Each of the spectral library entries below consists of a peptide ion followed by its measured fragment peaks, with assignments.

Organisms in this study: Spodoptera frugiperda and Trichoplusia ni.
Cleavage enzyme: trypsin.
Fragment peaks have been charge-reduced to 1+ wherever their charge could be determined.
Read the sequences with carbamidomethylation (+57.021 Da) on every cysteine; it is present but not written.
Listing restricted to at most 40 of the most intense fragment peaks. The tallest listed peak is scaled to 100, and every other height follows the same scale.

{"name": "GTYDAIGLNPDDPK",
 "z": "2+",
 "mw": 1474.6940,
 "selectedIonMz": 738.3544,
 "mzs": [855.426, 244.166, 571.269, 136.075, 1023.534, 614.822, 968.505, 1032.520, 1067.547, 328.115, 1228.631, 904.488, 169.133, 844.438, 147.113, 442.157, 803.440, 279.098, 129.103, 720.375, 728.913, 980.573, 490.796, 221.129, 304.129, 285.158, 685.314, 350.138, 612.266, 490.192, 1486.655, 1131.581, 798.399, 437.169, 240.134, 169.096, 278.172, 199.181, 180.079],
 "intensities": [100, 61, 50, 48, 34, 31, 30, 30, 27, 24, 24, 24, 24, 14, 14, 14, 12, 11, 11, 10, 10, 10, 10, 9, 9, 9, 8, 8, 8, 8, 8, 7, 7, 7, 6, 6, 6, 6, 5],
 "ion": ["y8", "y2", "y5", "Imm-Y", "", "", "y9", "", "", "PDD internal", "", "", "", "", "y1", "NPDD internal", "", "YD internal", "y1-H2O", "", "", "", "", "", "b3-H2O", "GLN internal", "y6", "", "", "b5-H2O", "", "", "y7", "b4", "", "", "", "", ""]}
Estimated confidence: secure, 99%